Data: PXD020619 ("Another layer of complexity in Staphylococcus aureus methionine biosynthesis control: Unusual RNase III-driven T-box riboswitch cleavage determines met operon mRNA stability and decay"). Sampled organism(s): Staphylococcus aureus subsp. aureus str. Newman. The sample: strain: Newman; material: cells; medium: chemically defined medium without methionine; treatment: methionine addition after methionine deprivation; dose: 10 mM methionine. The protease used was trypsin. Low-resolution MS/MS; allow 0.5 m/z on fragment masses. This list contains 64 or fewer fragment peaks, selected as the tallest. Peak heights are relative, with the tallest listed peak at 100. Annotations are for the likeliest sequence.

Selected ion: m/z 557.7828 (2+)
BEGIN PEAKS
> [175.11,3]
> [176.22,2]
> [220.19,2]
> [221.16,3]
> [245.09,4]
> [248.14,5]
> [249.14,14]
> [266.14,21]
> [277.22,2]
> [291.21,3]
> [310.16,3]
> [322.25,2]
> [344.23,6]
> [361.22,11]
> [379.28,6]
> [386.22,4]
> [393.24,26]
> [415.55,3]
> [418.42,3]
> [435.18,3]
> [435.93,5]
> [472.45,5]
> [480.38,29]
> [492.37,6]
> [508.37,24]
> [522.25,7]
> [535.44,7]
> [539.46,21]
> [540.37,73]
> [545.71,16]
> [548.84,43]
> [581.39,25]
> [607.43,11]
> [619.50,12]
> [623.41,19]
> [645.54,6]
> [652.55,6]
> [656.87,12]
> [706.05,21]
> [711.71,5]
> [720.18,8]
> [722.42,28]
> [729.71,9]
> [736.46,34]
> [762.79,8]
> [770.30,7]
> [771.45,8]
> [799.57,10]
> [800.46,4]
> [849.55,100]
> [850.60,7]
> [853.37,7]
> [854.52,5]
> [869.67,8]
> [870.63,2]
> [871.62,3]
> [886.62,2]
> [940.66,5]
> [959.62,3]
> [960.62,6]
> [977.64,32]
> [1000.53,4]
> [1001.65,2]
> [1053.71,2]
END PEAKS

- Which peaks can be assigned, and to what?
  175.11 is y1; 248.14 is b2-H2O; 249.14 is b2-NH3; 266.14 is b2; 322.25 is y2; 361.22 is b3-H2O; 379.28 is b3; 393.24 is y3; 480.38 is y8-H2O^2; 492.37 is b4; 508.37 is y4; 548.84 is p-H2O^2; 607.43 is b5; 623.41 is y5; 722.42 is b6; 736.46 is y6; 849.55 is y7; 850.60 is y7 iso1; 940.66 is b8; 959.62 is y8-H2O; 960.62 is y8-NH3; 977.64 is y8

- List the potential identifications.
  HQLLDDAFR 99%

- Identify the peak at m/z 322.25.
  Assignment for m/z 322.25: y2, i.e. the last 2 residues (FR), charge 1+.

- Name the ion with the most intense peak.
  The peak at m/z 849.55 is y7: the last 7 residues (LLDDAFR), charge 1+.

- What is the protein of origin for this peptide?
  Putative cysteine ligase BshC (bshC, A6QG77), residues 252 to 260.